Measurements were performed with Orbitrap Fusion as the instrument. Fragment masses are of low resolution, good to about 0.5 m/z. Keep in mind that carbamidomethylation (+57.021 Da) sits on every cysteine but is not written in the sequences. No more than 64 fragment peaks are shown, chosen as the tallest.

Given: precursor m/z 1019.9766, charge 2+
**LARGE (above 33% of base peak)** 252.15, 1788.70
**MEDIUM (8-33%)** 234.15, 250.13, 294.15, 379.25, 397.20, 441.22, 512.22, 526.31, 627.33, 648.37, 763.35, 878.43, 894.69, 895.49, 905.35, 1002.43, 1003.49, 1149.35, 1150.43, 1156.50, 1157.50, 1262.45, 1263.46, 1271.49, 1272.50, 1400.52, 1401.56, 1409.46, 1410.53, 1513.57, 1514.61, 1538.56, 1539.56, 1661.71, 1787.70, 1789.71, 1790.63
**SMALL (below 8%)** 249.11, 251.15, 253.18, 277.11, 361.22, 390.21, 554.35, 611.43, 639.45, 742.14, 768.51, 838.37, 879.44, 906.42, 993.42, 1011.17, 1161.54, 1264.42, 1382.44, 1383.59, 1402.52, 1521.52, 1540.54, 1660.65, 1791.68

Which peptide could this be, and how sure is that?
LK[+8.0142]EFLEDYDDDR[+10.0083]DDPK[+8.0142] (secure, 99%)

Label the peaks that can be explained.
252.15 (y2) | 648.37 (y5) | 763.35 (y6) | 878.43 (y7) | 993.42 (y8) | 1156.50 (y9) | 1271.49 (y10) | 1400.52 (y11) | 1513.57 (y12) | 1660.65 (y13) | 1789.71 (y14) | 250.13 (b2) | 379.25 (b3) | 526.31 (b4) | 639.45 (b5) | 768.51 (b6) | 1161.54 (b9) | 1787.70 (b14) | 234.15 (y2-H2O) | 627.33 (y10-H2O++) | 1382.44 (y11-H2O) | 361.22 (b3-H2O) | 611.43 (a5) | 1011.17 (p-H2O++) | 879.44 (y7 isotope) | 1157.50 (y9 isotope) | 1272.50 (y10 isotope) | 1401.56 (y11 isotope) | 1514.61 (y12 isotope) | 1790.63 (y14 isotope)

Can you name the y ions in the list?
y2, y5, y6, y7, y8, y9, y10, y11, y12, y13 and y14.